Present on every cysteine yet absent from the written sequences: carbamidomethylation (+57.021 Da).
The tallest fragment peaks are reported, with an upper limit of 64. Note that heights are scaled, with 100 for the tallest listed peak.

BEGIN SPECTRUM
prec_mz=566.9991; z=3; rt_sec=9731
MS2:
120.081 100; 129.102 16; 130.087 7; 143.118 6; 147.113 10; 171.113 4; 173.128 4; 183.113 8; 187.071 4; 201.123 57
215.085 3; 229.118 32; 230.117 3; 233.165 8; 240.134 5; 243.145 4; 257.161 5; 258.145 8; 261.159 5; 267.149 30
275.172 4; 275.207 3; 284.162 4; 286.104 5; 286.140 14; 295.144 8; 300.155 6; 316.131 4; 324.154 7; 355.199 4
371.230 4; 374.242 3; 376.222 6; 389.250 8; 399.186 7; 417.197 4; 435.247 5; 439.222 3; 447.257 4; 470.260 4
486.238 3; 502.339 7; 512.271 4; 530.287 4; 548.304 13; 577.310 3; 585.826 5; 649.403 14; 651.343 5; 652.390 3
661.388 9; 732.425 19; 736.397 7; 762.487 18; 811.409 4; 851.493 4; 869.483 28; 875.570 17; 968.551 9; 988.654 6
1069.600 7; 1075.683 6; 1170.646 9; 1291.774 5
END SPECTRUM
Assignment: FFIDTSIILFLNKK
Assignment confidence: very high, 99%
Modified residues: none
Precursor mass error: -0.1 ppm
Explained intensity: 40%
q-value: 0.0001
Source protein: Guanine nucleotide-binding protein G(o) subunit alpha (Gnao1, P18872)
Position in protein: 259-272
Precursor neutral mass: 1697.975 Da
Residues whose order the peaks leave open: I3-T5
Identified fragments: Imm-F = 120.081; y1-H2O = 129.102; y1-NH3 = 130.087; y1 = 147.113; a2 = 267.149; y2 = 275.207; b2 = 295.144; int(ILF) = 374.242; y3 = 389.250; int(IDTS) = 417.197; y4 = 502.339; y5 = 649.403; y6 = 762.487; y7 = 875.570; y8 = 988.654; y9 = 1075.683

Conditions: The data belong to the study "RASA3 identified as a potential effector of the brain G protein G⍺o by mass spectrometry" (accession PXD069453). Source organism: Mus musculus. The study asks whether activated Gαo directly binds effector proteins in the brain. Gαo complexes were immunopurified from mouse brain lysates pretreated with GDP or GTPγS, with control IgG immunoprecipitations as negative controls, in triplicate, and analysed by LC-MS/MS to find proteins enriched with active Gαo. The sample: material: whole brain lysate immunoprecipitate; treatment: anti-Gαo IP, GTPγS; dose: 100 µM nucleotide; extract: gel plug in-gel tryptic digest. The peptides come from proteins digested with trypsin. MS instrument: Q Exactive Plus | fragmentation: HCD.